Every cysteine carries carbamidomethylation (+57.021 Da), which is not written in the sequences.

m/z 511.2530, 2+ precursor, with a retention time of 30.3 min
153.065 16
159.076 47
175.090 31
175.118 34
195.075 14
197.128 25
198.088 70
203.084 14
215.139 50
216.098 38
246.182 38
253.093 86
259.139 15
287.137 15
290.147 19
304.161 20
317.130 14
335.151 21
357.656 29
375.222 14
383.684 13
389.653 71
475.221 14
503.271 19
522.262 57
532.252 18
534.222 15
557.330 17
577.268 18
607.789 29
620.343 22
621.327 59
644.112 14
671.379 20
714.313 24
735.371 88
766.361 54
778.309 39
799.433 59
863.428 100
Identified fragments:
159.076 → b2
198.088 → b3-H2O
216.098 → b3
246.182 → y2
259.139 → a4
287.137 → b4
375.222 → y3
475.221 → internal-VM(ox)EV
522.262 → y4
557.330 → y5-CH4SO
621.327 → y5
735.371 → y6
799.433 → y8-CH4SO
863.428 → y8
Assignment: ASGANVM(ox)EVK (near certain)
Calculated mass: 1020.4910 Da | Bond coverage: 7 of 9 | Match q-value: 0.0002 | From protein: Chaperonin GroEL (groEL, O67943) | Protein positions: 108-117 | Protein's organism: Aquifex aeolicus | Precursor neutral mass: 1020.491 Da | Termini: one end was not made by the enzyme

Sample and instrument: The origin of the sample is Aquifex aeolicus. Experimental condition: strain: VF5; material: cells; medium: SME mineral medium with thiosulfate under H2/CO2; time: late exponential phase; extract: total protein extract (5% SDS), S-Trap digestion. The protease used was trypsin. The spectra come from Q Exactive, and fragmentation was by HCD.